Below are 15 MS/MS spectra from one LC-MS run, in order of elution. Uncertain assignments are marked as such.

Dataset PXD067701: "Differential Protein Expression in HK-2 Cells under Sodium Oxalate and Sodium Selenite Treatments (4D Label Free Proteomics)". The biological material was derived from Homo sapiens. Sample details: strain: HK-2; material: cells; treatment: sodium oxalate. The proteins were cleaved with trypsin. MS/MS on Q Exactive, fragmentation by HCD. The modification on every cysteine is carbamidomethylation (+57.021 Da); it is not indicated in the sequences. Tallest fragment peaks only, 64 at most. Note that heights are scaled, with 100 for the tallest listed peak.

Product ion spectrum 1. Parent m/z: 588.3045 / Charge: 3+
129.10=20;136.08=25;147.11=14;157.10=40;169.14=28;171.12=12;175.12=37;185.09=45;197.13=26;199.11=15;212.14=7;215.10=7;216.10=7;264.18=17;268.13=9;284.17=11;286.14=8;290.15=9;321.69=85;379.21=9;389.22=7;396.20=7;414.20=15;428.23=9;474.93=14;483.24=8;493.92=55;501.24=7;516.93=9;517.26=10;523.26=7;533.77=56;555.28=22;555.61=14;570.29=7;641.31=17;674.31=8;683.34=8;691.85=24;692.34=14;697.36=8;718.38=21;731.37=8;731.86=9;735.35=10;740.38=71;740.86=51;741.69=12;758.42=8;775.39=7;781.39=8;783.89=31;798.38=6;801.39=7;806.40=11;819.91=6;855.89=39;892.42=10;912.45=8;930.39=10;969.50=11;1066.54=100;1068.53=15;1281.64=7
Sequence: VPSPTSQPGGHESLVDR - 99%
Identified fragments: 169.14 [a(2)], 175.12 [y(1)], 197.13 [b(2)], 268.13 [SPT-H2O internal], 284.17 [b(3)], 286.14 [SPT internal], 290.15 [y(2)], 389.22 [y(3)], 414.20 [PTSQ internal], 428.23 [y(7)^2], 493.92 [y(14)^3], 523.26 [b(11)^2], 533.77 [y(10)^2], 555.28 [y(16)^3], 641.31 [y(12)^2], 683.34 [y(13)-NH3^2], 691.85 [y(13)^2], 697.36 [b(7)], 718.38 [y(6)], 731.37 [y(14)-H2O^2], 731.86 [y(14)-NH3^2], 740.38 [y(14)^2], 775.39 [y(15)-NH3^2], 783.89 [y(15)^2], 912.45 [y(8)], 969.50 [y(9)], 1066.54 [y(10)], 1281.64 [y(12)]

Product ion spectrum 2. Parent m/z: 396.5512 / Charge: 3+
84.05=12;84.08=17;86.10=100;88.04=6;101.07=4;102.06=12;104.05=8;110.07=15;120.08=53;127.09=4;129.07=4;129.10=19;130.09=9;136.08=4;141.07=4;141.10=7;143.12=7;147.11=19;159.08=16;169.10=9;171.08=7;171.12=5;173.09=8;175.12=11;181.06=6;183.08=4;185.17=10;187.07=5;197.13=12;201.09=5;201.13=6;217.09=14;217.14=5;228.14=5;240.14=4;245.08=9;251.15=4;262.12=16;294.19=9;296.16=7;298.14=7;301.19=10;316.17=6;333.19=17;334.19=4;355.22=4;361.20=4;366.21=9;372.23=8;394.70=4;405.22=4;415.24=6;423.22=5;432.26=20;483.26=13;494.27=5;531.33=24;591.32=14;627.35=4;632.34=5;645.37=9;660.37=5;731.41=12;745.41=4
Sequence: DELVAEVEKR - 60%
Identified fragments: 84.05 [Imm-E-H2O], 84.08 [Imm-K-NH3], 86.10 [Imm-L/I], 88.04 [a(1)], 102.06 [Imm-E], 175.12 [y(1)], 217.09 [a(2)], 366.21 [y(6)^2], 432.26 [y(3)], 531.33 [y(4)], 660.37 [y(5)], 731.41 [y(6)]

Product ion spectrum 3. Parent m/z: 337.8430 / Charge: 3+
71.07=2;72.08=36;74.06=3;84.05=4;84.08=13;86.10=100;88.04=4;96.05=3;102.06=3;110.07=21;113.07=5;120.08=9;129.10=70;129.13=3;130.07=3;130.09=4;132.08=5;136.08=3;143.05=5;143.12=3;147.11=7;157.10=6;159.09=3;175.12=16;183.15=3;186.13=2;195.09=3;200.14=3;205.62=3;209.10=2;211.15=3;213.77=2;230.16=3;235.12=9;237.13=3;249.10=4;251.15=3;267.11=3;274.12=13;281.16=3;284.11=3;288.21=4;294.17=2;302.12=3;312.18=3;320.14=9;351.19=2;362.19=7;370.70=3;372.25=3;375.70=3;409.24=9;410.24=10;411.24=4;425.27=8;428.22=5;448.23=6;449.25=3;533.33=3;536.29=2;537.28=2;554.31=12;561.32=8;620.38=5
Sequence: GVDWEHIR - 99%
Identified fragments: 72.08 [Imm-V], 84.05 [Imm-E-H2O], 86.10 [Imm-L/I], 88.04 [Imm-D], 102.06 [Imm-E], 110.07 [Imm-H], 129.10 [a(2)], 157.10 [b(2)], 159.09 [Imm-W], 175.12 [y(1)], 249.10 [EH-H2O internal], 251.15 [HI internal], 267.11 [EH internal], 274.12 [DW-CO internal], 288.21 [y(2)], 302.12 [DW internal], 362.19 [y(5)-NH3^2], 370.70 [y(5)^2], 425.27 [y(3)], 428.22 [y(6)^2], 536.29 [y(4)-H2O], 537.28 [y(4)-NH3], 554.31 [y(4)]

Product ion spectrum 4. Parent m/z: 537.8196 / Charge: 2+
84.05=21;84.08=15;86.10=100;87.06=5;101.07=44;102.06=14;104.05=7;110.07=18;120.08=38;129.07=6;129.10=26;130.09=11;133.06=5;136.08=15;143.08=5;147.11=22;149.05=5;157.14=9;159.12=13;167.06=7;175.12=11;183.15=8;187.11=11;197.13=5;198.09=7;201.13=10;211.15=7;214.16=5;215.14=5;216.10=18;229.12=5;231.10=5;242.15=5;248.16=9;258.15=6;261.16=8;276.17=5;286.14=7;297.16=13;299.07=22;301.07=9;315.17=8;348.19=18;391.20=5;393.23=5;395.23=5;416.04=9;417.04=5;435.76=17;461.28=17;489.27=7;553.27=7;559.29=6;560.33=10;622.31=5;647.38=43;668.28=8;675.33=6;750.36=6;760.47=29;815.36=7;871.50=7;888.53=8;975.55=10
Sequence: VSQISVLSGGK - 99%
Identified fragments: 84.05 [Imm-Q-NH3], 84.08 [Imm-K-NH3], 86.10 [Imm-L/I], 101.07 [Imm-Q], 129.10 [y(1)-H2O], 130.09 [y(1)-NH3], 147.11 [y(1)], 159.12 [a(2)], 187.11 [b(2)], 258.15 [LSG internal], 261.16 [y(3)], 297.16 [b(3)-H2O], 315.17 [b(3)], 348.19 [y(4)], 435.76 [y(9)-H2O^2], 461.28 [y(5)], 647.38 [y(7)], 760.47 [y(8)], 871.50 [b(9)], 888.53 [y(9)]

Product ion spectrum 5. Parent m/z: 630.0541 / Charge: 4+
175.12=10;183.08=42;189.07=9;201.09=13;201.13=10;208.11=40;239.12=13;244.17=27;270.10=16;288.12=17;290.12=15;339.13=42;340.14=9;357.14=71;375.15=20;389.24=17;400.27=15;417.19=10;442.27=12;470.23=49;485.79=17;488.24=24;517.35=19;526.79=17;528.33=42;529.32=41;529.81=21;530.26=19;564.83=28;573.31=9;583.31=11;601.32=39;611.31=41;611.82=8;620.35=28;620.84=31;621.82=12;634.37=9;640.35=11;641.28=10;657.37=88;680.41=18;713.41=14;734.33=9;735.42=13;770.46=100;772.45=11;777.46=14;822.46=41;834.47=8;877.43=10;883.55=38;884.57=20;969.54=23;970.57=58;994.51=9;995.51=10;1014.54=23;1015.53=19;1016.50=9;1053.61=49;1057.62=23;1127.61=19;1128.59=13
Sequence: DN(deam)GDGTHTVHYTPATDGPYTVAVK - 50%
Identified fragments: 389.24 [y(7)^2], 517.35 [y(5)], 601.32 [y(12)-NH3^2], 680.41 [y(6)], 734.33 [b(21)^3], 777.46 [y(7)], 834.47 [y(8)]

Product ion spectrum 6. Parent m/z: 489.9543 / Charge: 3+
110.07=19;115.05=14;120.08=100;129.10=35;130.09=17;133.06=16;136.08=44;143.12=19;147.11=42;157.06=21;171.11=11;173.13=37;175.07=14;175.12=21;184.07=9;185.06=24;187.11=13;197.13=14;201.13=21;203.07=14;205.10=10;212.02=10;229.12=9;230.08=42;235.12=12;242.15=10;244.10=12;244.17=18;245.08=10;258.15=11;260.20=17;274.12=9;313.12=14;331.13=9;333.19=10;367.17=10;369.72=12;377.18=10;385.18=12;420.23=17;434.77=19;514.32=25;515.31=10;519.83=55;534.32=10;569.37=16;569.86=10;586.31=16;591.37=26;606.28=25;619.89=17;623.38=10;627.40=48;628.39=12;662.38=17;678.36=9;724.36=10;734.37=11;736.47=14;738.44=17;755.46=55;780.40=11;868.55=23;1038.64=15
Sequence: NN(deam)TVGLIQLNRPK - 55% / N(deam)NTVGLIQLNRPK - 45%
Identified fragments under the best match: 129.10 [y(1)-H2O], 130.09 [y(1)-NH3], 147.11 [y(1)], 230.08 [b(2)], 244.17 [y(2)], 258.15 [TVG internal], 313.12 [b(3)-H2O], 331.13 [b(3)], 369.72 [y(6)-NH3^2], 434.77 [y(7)^2], 514.32 [y(4)], 519.83 [y(9)^2], 569.37 [y(10)^2], 619.89 [y(11)^2], 627.40 [y(5)], 738.44 [y(6)-NH3], 755.46 [y(6)], 868.55 [y(7)]

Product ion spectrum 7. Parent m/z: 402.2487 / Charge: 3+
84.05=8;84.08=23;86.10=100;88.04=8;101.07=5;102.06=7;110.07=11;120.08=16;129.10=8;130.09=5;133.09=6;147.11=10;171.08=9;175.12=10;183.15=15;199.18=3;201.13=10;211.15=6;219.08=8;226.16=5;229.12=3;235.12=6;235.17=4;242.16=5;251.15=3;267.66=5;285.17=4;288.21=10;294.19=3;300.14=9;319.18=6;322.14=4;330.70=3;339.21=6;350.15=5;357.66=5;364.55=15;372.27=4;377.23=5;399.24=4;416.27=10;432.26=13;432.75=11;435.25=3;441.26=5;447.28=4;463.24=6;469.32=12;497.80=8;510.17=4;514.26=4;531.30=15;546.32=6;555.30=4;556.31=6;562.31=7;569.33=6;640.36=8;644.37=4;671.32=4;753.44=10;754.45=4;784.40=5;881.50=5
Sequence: LPLQLAHLGSR - 99%
Identified fragments: 84.05 [Imm-Q-NH3], 86.10 [Imm-L/I], 101.07 [Imm-Q], 110.07 [Imm-H], 175.12 [y(1)], 183.15 [a(2)], 211.15 [b(2)], 285.17 [y(5)^2], 319.18 [y(3)], 339.21 [PLQ internal], 364.55 [y(10)^3], 377.23 [y(7)^2], 432.26 [y(4)], 432.75 [y(8)-NH3^2], 441.26 [y(8)^2], 497.80 [y(9)^2], 546.32 [y(10)^2], 569.33 [y(5)], 640.36 [y(6)], 753.44 [y(7)], 881.50 [y(8)]

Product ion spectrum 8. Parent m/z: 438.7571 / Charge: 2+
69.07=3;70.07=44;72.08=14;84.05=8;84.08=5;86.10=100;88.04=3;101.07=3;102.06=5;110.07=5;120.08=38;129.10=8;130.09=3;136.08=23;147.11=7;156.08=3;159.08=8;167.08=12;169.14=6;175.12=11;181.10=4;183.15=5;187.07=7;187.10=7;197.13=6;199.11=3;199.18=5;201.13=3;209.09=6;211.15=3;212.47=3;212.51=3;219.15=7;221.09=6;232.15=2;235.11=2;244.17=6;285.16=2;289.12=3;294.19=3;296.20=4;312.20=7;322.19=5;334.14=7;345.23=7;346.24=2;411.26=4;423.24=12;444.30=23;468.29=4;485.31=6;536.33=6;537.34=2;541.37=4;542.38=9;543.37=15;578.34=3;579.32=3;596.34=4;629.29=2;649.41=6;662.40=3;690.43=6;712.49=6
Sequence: DAFVVIGR - 95%
Identified fragments: 72.08 [Imm-V], 86.10 [Imm-L/I], 88.04 [a(1)], 120.08 [Imm-F], 159.08 [a(2)], 175.12 [y(1)], 187.07 [b(2)], 232.15 [y(2)], 334.14 [b(3)], 345.23 [y(3)], 444.30 [y(4)], 543.37 [y(5)], 690.43 [y(6)]

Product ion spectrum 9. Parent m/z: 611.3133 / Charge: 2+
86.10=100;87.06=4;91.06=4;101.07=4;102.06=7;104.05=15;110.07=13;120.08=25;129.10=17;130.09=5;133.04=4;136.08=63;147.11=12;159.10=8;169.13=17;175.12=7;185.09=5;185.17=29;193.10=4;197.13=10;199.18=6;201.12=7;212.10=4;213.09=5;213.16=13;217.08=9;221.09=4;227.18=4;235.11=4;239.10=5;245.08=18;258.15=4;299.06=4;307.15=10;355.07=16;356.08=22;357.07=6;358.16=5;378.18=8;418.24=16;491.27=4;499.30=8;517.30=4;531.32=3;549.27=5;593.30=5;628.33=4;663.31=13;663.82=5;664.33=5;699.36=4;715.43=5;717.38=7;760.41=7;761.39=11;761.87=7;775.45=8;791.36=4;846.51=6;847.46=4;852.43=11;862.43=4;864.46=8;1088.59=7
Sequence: DELFEAIEQK - 75%
Identified fragments: 86.10 [Imm-L/I], 101.07 [Imm-Q], 102.06 [Imm-E], 120.08 [Imm-F], 129.10 [y(1)-H2O], 130.09 [y(1)-NH3], 147.11 [y(1)], 217.08 [a(2)], 245.08 [b(2)], 258.15 [y(2)-NH3], 358.16 [b(3)], 517.30 [y(4)], 699.36 [y(6)-H2O], 717.38 [y(6)], 864.46 [y(7)]

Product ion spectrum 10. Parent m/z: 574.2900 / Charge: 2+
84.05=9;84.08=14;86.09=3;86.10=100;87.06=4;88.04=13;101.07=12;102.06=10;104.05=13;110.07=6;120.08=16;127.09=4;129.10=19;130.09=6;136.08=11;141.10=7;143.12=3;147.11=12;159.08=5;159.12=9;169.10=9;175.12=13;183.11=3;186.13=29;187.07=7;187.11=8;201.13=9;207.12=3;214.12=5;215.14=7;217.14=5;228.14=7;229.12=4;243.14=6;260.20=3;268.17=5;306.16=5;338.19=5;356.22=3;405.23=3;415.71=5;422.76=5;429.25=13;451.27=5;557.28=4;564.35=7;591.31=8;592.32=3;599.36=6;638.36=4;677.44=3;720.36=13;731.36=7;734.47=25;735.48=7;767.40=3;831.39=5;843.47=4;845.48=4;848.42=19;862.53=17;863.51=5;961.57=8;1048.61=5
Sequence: DAIQEWVMR - 95%
Identified fragments: 84.05 [Imm-E-H2O], 86.10 [Imm-L/I], 88.04 [a(1)], 101.07 [Imm-Q], 102.06 [Imm-E], 104.05 [Imm-M], 159.08 [a(2)], 175.12 [y(1)], 187.07 [b(2)], 306.16 [y(2)], 405.23 [y(3)], 415.71 [y(6)-H2O^2], 557.28 [IQEW internal], 720.36 [y(5)], 831.39 [y(6)-NH3], 848.42 [y(6)]

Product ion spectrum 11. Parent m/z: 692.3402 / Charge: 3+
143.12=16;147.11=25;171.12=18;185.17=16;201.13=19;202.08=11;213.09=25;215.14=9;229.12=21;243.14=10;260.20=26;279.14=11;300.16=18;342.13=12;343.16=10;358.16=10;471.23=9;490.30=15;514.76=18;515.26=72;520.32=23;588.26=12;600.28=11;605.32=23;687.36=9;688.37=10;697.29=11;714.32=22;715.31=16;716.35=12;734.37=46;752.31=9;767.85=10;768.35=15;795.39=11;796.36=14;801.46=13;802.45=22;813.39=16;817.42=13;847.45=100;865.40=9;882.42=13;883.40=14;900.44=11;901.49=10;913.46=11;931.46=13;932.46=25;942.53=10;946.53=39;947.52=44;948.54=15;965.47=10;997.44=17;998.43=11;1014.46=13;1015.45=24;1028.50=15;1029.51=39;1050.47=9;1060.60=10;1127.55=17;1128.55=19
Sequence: GLELQPQDNN(deam)GLCDPYIK - 70% / GLELQPQDN(deam)NGLCDPYIK - 10%
Identified fragments under the best match: 143.12 [a(2)], 147.11 [y(1)], 171.12 [b(2)], 260.20 [y(2)], 300.16 [b(3)], 520.32 [y(4)], 767.85 [y(13)^2], 768.35 [y(13)^2 13C], 795.39 [y(6)]

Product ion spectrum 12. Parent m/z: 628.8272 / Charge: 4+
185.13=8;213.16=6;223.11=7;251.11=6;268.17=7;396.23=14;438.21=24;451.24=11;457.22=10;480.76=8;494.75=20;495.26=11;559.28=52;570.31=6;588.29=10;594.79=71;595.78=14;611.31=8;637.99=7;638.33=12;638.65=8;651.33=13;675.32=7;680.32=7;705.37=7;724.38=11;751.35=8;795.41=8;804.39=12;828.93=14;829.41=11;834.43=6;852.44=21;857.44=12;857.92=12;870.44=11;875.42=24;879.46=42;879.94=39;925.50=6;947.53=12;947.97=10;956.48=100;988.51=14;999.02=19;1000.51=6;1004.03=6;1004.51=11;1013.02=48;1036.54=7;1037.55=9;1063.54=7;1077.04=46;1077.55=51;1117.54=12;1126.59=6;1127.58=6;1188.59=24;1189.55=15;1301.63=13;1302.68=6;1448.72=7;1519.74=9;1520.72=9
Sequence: not identified

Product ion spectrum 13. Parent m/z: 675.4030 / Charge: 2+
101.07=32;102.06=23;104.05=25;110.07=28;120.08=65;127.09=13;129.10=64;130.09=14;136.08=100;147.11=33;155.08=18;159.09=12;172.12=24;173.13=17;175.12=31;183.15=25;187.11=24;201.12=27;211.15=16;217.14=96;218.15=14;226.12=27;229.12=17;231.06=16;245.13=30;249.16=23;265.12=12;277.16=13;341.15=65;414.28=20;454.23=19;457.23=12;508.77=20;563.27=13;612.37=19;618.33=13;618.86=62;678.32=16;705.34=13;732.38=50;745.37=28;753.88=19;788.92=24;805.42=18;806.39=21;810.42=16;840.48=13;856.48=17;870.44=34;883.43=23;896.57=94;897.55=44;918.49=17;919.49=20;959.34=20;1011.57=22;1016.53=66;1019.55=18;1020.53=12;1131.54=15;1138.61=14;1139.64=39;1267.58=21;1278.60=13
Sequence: LPGADPELVLLGR - 55%
Identified fragments: 102.06 [Imm-E], 175.12 [y(1)], 183.15 [a(2)], 211.15 [b(2)], 454.23 [b(5)], 618.86 [y(12)^2], 896.57 [y(8)], 1011.57 [y(9)], 1139.64 [y(11)]

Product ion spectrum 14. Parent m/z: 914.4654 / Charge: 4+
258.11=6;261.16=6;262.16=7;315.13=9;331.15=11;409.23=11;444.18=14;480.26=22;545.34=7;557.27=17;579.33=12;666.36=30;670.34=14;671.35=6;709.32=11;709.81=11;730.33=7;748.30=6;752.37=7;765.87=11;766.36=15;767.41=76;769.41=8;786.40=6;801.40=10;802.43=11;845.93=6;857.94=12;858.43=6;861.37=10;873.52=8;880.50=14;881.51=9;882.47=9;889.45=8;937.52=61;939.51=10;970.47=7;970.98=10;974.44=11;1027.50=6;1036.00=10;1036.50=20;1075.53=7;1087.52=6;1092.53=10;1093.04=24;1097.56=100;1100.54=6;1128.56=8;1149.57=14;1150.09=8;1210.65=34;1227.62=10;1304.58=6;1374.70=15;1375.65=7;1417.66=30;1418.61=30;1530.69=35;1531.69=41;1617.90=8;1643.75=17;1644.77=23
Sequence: none found

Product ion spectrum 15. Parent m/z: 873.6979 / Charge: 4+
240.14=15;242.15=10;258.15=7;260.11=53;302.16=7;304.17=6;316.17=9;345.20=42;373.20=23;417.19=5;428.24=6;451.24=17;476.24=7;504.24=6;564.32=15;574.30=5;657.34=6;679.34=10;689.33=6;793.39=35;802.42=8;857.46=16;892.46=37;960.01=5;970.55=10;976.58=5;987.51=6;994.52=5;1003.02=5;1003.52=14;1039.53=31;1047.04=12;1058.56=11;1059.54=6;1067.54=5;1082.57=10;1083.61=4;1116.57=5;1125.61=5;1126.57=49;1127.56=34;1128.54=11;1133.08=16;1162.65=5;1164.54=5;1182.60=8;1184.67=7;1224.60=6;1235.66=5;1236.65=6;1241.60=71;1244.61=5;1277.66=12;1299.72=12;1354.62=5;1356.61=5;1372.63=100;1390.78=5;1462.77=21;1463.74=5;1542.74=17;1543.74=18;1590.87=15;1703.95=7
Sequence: unassigned